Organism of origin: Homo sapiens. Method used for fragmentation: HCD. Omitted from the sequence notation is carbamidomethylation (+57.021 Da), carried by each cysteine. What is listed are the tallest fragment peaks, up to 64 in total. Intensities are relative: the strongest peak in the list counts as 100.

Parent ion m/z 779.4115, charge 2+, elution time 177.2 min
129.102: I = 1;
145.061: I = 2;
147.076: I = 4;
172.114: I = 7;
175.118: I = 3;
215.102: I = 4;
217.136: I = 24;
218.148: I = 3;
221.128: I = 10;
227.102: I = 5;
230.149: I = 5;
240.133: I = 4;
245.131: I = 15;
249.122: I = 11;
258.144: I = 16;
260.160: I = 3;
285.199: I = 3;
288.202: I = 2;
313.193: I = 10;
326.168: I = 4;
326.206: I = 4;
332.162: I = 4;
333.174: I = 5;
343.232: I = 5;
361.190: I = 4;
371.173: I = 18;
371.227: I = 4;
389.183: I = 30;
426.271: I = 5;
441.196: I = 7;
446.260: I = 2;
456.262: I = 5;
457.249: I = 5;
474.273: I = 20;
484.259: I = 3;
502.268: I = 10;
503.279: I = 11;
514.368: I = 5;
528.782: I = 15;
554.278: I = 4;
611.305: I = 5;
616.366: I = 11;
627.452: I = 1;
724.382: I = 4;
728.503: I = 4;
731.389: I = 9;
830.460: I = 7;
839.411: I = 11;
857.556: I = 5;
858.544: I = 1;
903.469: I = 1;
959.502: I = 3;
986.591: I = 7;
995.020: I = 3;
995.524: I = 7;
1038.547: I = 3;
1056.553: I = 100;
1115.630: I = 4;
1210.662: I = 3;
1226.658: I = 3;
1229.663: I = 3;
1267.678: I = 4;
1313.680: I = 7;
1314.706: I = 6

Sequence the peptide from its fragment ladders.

Neutral precursor mass: 1556.808 Da, from m/z 779.4115 at charge 2+.

y ladder from the C-terminus, baseline water + proton = 19.018:
y2 218.148: +199.130 = perhaps A + K (order unknown)
y3 333.174: +115.026 = D
y4 446.260: +113.086 = L/I
y5 503.279: +57.019 = G
y6 616.366: +113.087 = L/I
y7 731.389: +115.023 = D
y8 830.460: +99.071 = V
y9 959.502: +129.042 = E
y10 1056.553: +97.051 = P
y12 1226.658: +170.105 = perhaps A + V, or G + L/I (order unknown)
y13 1313.680: +87.022 = S
Between the last y ion and the whole peptide (MH+): 244.14 = perhaps F + P, or L/I + M (order unknown)

From a start of one proton (1.007), the b ions read from the N-terminal end:
b2 245.131: +244.124 = perhaps F + P, or L/I + M (order unknown)
b3 332.162: +87.031 = S
b4 389.183: +57.021 = G
b5 502.268: +113.085 = L/I

Reading, N- to C-terminus: [244.124 Da]SGLPEVDLGLD[199.130 Da] (unresolved stretches are given as masses). Each L may be isoleucine.

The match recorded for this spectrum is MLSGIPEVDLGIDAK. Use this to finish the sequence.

244.124: ML, 244.125 by calculation
199.130: AK, 199.132 by calculation
Peptide mass: 1556.812 Da (calculated).

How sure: confident
Annotated peaks:
y1-H2O: 129.102
internal-SG: 145.061
internal-VD: 215.102
a2: 217.136
y2: 218.148
internal-PE: 227.102
internal-LSG-H2O: 240.133
b2: 245.131
internal-LSG: 258.144
internal-PEV: 326.168
b3: 332.162
y3: 333.174
a4: 361.190
b4-H2O: 371.173
internal-LSGI: 371.227
b4: 389.183
internal-PEVD: 441.196
y4: 446.260
a5: 474.273
b5-H2O: 484.259
b5: 502.268
y5: 503.279
y10++: 528.782
internal-PEVDL: 554.278
internal-PEVDLG: 611.305
y6: 616.366
y7: 731.389
y8: 830.460
y9: 959.502
y10-H2O: 1038.547
y10: 1056.553
y12: 1226.658
y13: 1313.680